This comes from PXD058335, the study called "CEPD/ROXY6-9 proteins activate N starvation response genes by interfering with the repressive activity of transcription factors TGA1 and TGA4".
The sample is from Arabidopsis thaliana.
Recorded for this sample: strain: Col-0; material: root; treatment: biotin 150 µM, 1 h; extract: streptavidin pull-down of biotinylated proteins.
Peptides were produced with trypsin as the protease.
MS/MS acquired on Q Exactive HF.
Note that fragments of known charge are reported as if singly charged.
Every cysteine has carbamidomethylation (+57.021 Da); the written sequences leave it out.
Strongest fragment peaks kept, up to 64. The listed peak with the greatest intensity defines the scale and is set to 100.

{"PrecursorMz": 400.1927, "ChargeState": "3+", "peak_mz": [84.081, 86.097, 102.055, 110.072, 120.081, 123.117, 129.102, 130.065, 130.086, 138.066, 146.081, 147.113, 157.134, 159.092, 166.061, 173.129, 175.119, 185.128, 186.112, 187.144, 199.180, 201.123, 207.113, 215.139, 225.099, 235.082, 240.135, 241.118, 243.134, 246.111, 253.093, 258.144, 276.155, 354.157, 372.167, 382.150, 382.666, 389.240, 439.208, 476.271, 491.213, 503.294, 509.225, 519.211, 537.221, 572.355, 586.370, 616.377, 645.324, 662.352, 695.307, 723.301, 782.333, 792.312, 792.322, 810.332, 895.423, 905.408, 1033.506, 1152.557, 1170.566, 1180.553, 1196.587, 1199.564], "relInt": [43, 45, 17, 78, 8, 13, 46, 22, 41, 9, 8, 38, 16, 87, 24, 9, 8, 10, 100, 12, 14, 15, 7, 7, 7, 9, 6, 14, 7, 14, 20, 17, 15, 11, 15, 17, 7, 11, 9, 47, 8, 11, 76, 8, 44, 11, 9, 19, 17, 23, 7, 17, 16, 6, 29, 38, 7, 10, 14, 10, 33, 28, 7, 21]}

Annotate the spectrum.
y1 147.113 | y2 276.155 | y3 389.240 | y4 476.271 | y5 662.352 | y8 1033.506 | b1 166.061 | b2 253.093 | b4 537.221 | b5 723.301 | b6 810.332 | y1-H2O 129.102 | y1-NH3 130.086 | y2-H2O 258.144 | y5-NH3 645.324 | b2-H2O 235.082 | b3-H2O 382.150 | b4-H2O 519.211 | b6-H2O 792.322 | b7-H2O 905.408 | a1 138.066 | a2 225.099 | a3 372.167 | a4 509.225 | a5 695.307 | a6 782.333 | int SL-CO 173.129 | int SL 201.123 | int LE-CO 215.139 | int LE 243.134 | imm K-NH3 84.081 | imm L/I 86.097 | imm E 102.055 | imm H 110.072 | imm F 120.081 | imm W 159.092

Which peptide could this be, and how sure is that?
(fo)-HSFHWSLEK
Conf.: 85%